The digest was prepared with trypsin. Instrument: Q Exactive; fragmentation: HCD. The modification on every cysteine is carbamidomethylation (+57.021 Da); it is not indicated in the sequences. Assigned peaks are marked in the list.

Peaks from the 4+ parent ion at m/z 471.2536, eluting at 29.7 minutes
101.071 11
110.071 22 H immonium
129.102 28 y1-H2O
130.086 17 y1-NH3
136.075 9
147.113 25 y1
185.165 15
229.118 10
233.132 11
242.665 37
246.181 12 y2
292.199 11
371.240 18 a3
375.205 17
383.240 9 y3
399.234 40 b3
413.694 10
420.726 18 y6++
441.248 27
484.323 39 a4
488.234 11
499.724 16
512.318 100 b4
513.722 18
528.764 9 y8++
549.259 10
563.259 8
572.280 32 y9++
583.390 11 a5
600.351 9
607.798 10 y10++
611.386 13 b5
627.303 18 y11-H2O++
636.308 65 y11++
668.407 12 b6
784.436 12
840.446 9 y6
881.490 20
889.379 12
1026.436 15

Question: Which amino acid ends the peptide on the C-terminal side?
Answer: Residue: lysine (K).

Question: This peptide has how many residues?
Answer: Its length is 16 residues.

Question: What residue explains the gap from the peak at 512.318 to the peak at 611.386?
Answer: The residue mass of valine (V) is 99.068, which matches the gap of 99.068.

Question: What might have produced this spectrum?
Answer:
1. LREIVGASTN[Deamidated]WRDHVK: 98%

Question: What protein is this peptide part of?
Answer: Acyl-coenzyme A thioesterase 9, mitochondrial (ACOT9, Q9Y305), residues 44 to 59.

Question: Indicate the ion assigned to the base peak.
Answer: At m/z 512.318 the ion is b4, which denotes the first 4 residues (LREI), charge 1+.